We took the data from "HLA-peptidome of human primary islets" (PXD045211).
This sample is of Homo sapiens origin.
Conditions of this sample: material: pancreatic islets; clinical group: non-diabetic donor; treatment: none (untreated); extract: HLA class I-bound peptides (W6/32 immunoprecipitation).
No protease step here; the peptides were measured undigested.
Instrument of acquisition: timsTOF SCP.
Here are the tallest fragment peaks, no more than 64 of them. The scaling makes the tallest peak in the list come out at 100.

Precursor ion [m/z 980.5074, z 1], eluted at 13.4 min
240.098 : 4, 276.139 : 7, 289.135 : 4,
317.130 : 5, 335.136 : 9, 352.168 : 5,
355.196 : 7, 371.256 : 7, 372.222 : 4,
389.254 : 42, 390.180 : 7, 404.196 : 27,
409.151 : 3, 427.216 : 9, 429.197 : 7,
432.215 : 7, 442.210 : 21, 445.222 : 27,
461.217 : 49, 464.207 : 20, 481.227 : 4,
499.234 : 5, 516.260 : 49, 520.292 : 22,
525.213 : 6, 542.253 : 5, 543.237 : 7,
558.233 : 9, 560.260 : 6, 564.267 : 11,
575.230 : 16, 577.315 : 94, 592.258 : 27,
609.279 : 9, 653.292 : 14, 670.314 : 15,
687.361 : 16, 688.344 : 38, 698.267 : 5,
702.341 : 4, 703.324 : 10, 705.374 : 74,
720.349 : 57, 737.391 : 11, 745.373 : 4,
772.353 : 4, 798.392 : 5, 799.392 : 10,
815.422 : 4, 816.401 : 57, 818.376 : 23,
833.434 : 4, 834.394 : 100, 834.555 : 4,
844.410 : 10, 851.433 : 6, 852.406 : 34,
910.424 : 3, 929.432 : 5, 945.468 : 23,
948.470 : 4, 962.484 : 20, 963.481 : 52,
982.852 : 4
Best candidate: FQQGMKNK (prob. 99%)
Chemical formula: C42H69N13O12S; Monoisotopic mass: 979.4909 Da; Bonds covered: 7 of 7; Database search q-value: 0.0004; Neutral mass: 979.500 Da
What each peak is:
  834.394 b7
  577.315 y5
  705.374 y6
  720.349 b6
  816.401 b7-H2O
  963.481 parent-NH3
  461.217 b4
  389.254 y3
  688.344 y6-NH3
  445.222 internal-QGMK
  592.258 b5
  404.196 b3
  520.292 y4
  962.484 parent-H2O
  575.230 b5-NH3
  564.267 a5
  703.324 b6-NH3
  276.139 b2
  317.130 internal-QGM
  833.434 y7
  702.341 b6-H2O